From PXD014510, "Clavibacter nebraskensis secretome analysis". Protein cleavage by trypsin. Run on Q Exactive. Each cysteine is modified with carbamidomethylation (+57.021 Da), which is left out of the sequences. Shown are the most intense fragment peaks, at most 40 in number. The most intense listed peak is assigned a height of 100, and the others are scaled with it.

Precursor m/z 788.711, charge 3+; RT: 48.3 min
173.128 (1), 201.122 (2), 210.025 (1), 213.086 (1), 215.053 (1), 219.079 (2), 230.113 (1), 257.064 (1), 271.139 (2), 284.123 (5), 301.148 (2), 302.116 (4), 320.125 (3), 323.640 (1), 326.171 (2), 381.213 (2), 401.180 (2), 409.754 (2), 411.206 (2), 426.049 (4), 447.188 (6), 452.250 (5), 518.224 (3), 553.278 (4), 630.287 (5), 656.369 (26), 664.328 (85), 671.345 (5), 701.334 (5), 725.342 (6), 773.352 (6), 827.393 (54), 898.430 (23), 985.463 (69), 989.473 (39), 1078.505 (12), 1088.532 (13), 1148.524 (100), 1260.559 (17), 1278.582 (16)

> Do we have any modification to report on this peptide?
No, none to report.

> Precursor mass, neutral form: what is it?
Mass (neutral) 2363.111 Da, computed as (m/z − 1.00728) × 3.

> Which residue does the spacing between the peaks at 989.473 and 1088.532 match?
Peak-to-peak difference 99.059; matches valine (V), residue mass 99.068.

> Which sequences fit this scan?
SMTVTQAAQAVQYSAYPDAYAK (0.99)

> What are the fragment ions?
  201.12 y2-NH3
  213.09 int. PD
  219.08 b2
  230.11 int. TQ
  271.14 int. QAA
  284.12 int. PDA
  301.15 int. TQA
  302.12 b3-H2O
  320.13 b3
  381.21 y3
  447.19 int. AYPD
  452.25 y4
  518.22 int. PDAYA
  630.29 b6-H2O
  664.33 y6
  701.33 b7-H2O
  773.35 b8-NH3
  827.39 y7
  898.43 y8
  985.46 y9
  989.47 b10
  1088.53 b11
  1148.52 y10

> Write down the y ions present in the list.
y3, y4, y6, y7, y8, y9 and y10.